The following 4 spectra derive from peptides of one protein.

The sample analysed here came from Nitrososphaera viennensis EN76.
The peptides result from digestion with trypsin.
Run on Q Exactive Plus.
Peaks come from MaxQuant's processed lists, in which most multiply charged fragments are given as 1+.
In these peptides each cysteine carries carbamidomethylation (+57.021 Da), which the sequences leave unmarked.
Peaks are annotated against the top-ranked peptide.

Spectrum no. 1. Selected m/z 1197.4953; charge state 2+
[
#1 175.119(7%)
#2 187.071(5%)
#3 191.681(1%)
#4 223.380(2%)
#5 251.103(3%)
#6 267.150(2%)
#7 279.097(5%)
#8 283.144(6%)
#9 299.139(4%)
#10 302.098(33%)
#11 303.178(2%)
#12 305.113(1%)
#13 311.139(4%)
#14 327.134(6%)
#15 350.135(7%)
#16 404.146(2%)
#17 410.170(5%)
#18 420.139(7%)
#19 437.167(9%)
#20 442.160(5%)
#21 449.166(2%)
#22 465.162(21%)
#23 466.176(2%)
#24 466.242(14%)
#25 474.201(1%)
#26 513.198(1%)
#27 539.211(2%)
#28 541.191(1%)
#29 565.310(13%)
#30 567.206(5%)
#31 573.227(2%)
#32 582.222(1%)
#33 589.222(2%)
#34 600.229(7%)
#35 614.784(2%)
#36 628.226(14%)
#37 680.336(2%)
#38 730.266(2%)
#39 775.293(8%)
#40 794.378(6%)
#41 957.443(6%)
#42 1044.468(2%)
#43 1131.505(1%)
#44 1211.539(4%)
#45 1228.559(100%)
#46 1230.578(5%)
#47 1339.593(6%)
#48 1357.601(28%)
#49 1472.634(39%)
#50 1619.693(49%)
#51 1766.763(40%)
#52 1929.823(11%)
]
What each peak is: 175.119 is y1, 303.178 is y2, 466.242 is y3, 565.310 is y4, 680.336 is y5, 794.378 is y6, 957.443 is y7, 1044.468 is y8, 1131.505 is y9, 1228.559 is y10, 614.784 is y10(2+), 1357.601 is y11, 1472.634 is y12, 1619.693 is y13, 1766.763 is y14, 1929.823 is y15, 187.071 is b2, 302.098 is b3, 465.162 is b4, 628.226 is b5, 775.293 is b6, 1211.539 is y10-NH3, 1339.593 is y11-H2O, 437.167 is a4, 600.229 is a5, 251.103 is SY internal, 279.097 is DY internal, 283.144 is YF-CO internal, 299.139 is YY-CO internal, 311.139 is YF internal, 327.134 is YY internal, 350.135 is ADY internal, 410.170 is FFD internal, 442.160 is DYY internal, 474.201 is YYF internal, 513.198 is ADYY internal, 539.211 is FFDE internal
Sequences that fit:
1. DADYYFFDEPSSYNDVYQR (firm)

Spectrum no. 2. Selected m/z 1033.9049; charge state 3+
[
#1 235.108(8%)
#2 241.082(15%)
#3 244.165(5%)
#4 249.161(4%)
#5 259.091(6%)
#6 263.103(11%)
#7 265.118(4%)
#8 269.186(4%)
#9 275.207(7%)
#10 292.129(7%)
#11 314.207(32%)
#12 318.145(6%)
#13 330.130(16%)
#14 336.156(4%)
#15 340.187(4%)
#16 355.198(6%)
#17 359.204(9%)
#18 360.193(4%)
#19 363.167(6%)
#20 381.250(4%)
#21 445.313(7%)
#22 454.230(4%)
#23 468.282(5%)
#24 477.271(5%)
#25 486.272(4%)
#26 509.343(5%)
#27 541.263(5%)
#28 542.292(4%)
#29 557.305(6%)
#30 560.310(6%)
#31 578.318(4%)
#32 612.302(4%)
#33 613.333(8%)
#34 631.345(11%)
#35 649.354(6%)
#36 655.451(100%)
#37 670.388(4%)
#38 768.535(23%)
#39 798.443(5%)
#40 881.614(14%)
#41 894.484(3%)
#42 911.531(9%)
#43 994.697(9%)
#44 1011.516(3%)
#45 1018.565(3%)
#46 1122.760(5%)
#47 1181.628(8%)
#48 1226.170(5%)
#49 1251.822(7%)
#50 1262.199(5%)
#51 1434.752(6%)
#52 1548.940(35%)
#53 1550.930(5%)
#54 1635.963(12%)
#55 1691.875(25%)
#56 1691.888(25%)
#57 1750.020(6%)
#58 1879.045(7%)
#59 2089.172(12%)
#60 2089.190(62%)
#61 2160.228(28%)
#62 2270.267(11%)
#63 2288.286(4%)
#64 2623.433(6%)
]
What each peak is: 275.207 is y2, 445.313 is y4, 655.451 is y6, 768.535 is y7, 881.614 is y8, 994.697 is y9, 1122.760 is y10, 1548.940 is y14, 1635.963 is y15, 1750.020 is y16, 1879.045 is y17, 2089.190 is y19, 2160.228 is y20, 2288.286 is y21, 1226.170 is y22(2+), 2623.433 is y24, 314.207 is b3, 477.271 is b4, 578.318 is b5, 649.354 is b6, 1011.516 is b9, 2270.267 is y21-H2O, 560.310 is b5-H2O, 631.345 is b6-H2O, 235.108 is AY internal, 241.082 is EE-H2O internal, 259.091 is EE internal, 265.118 is YT internal, 292.129 is YQ internal, 318.145 is YTA-H2O internal, 330.130 is AEE internal, 336.156 is YTA internal, 340.187 is PIE internal, 363.167 is AYQ internal, 381.250 is IPLG internal, 454.230 is PIEN internal, 509.343 is PLGIK internal, 541.263 is PIENS internal
Sequences that fit:
1. SLLYTAYQAPIENSPAEEQIIIPLGIKK (firm)

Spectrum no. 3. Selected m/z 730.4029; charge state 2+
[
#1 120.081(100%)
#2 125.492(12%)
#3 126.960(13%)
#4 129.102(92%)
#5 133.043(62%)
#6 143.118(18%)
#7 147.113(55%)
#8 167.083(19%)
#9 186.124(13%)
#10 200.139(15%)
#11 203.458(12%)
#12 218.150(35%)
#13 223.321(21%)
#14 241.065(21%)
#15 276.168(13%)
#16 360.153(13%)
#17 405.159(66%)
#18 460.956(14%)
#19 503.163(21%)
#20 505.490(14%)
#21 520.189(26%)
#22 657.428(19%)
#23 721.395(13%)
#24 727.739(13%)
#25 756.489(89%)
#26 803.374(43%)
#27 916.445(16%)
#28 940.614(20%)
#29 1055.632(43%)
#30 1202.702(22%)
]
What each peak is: 147.113 is y1, 218.150 is y2, 657.428 is y6, 756.489 is y7, 940.614 is y9, 1055.632 is y10, 1202.702 is y11, 405.159 is b3, 520.189 is b4, 803.374 is b7, 916.445 is b8, 129.102 is y1-H2O, 200.139 is y2-H2O, 133.043 is a1, 721.395 is precursor-H2O(2+), 360.153 is PFD internal, 120.081 is immonium F
Sequences that fit:
1. CPFDAIVIVNLAK (firm)

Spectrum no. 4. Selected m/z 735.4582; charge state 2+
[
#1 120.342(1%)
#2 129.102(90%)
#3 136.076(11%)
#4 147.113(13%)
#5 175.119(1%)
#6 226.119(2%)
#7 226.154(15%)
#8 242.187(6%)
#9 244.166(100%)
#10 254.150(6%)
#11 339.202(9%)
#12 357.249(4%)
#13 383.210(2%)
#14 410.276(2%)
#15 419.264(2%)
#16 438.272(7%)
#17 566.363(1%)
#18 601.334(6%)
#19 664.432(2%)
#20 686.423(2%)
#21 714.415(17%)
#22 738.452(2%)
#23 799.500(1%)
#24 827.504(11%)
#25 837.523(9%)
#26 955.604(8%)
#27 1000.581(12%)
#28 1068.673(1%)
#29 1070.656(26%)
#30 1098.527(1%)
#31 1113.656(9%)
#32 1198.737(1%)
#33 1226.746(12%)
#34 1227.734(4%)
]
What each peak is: 147.113 is y1, 244.166 is y2, 357.249 is y3, 1070.656 is y9, 1198.737 is y10, 738.452 is b7, 837.523 is b8, 419.264 is b8(2+), 1000.581 is b9, 1113.656 is b10, 1226.746 is b11, 129.102 is y1-H2O, 226.154 is y2-H2O, 254.150 is b3-H2O, 226.119 is PQ internal, 242.187 is IK internal, 339.202 is PQL internal, 438.272 is PQLV internal, 601.334 is PQLVY internal, 714.415 is PQLVYL internal, 136.076 is immonium Y
Sequences that fit:
1. ASIKPQLVYLIPK (firm)

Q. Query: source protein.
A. ABC transporter-related RNase L inhibitor (NVIE_017610, A0A060HHF1).

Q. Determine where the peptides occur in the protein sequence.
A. CPFDAIVIVNLAK (69-81), ASIKPQLVYLIPK (170-182), DADYYFFDEPSSYNDVYQR (238-256), SLLYTAYQAPIENSPAEEQIIIPLGIKK (429-456).

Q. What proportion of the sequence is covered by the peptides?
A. Residues covered: 73; residues in the protein: 605; coverage: 12%.